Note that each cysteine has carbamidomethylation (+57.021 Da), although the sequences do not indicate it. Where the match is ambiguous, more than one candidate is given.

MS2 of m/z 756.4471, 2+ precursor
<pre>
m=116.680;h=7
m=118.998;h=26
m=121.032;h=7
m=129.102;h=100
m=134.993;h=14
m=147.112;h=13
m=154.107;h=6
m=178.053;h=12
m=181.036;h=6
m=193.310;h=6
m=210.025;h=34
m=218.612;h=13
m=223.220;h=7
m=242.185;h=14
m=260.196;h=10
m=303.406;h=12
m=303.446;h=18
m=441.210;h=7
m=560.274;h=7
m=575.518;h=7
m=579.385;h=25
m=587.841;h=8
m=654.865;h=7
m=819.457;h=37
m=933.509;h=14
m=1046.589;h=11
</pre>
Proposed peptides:
  [Gln->pyro-Glu]-QLIKLNPYAEVLK [confident]
Modifications: cyclisation to pyroglutamate on the N-terminus; Molecular formula: C72H118N16O19; Mass error: +2.5 ppm; Intensity explained: 56%; Source protein: Large ribosomal subunit protein uL4 C-terminal domain-containing protein (Dvir\GJ10395, B4M6G6); Location: 327-339; Protein's organism: Drosophila virilis; Observed mass: 1510.880 Da
Fragment annotation:
- y1-18, 129.102
- y7, 819.457
- b5, 579.385
- y8, 933.509
- y2-18, 242.185
- y1, 147.112
- y9, 1046.589
- y2, 260.196
- y10^2+, 587.841
- internal-PYAEV, 560.274

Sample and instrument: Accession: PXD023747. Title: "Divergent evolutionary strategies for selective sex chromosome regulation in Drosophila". The sample originates from Drosophila virilis. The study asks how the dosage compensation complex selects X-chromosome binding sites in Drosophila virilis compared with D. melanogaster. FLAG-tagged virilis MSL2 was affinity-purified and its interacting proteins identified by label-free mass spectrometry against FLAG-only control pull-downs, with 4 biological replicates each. Sample details: treatment: FLAG-only control pull-down; extract: anti-FLAG affinity purification, on-bead tryptic digest. Digestion: trypsin. For these measurements the instrument was Q Exactive HF and fragmentation was done by HCD.